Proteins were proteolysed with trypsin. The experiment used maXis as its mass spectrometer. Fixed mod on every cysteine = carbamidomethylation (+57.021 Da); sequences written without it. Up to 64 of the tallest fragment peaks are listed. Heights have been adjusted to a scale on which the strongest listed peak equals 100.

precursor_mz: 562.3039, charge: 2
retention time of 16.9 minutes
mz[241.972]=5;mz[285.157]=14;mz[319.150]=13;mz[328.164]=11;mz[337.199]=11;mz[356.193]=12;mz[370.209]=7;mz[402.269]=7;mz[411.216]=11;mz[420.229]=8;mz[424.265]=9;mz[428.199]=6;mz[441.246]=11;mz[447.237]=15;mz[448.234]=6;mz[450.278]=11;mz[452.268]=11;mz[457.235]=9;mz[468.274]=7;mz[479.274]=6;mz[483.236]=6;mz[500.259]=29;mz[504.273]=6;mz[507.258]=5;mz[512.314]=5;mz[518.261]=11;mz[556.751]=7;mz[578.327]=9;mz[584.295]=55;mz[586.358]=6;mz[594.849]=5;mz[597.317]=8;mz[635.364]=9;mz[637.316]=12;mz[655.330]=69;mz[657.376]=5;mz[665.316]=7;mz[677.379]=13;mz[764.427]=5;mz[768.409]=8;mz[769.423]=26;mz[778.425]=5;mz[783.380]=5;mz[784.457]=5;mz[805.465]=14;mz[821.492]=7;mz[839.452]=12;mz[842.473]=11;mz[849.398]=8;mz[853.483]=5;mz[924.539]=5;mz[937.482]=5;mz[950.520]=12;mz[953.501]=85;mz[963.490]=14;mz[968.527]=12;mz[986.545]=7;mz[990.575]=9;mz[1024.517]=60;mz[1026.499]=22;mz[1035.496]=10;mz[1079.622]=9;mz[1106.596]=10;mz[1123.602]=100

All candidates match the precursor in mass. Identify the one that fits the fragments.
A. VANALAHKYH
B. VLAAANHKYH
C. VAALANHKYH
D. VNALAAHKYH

Option A. Matched b and y ion counts: 14 for A, 6 for B, 7 for C and 11 for D.

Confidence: confident, 99%
Peak assignments:
| m/z | ion |
|---|---|
| 285.16 | b3 |
| 328.16 | y5(2+) |
| 337.20 | int(AHK) |
| 356.19 | b4 |
| 370.21 | int(ANAL) |
| 420.23 | y7(2+) |
| 447.24 | y3 |
| 500.26 | int(AHKY) |
| 584.30 | y4 |
| 655.33 | y5 |
| 677.38 | b7 |
| 768.41 | y6 |
| 805.47 | b8 |
| 839.45 | y7 |
| 950.52 | b9-H2O |
| 953.50 | y8 |
| 968.53 | b9 |
| 1024.52 | y9 |
| 1123.60 | precursor |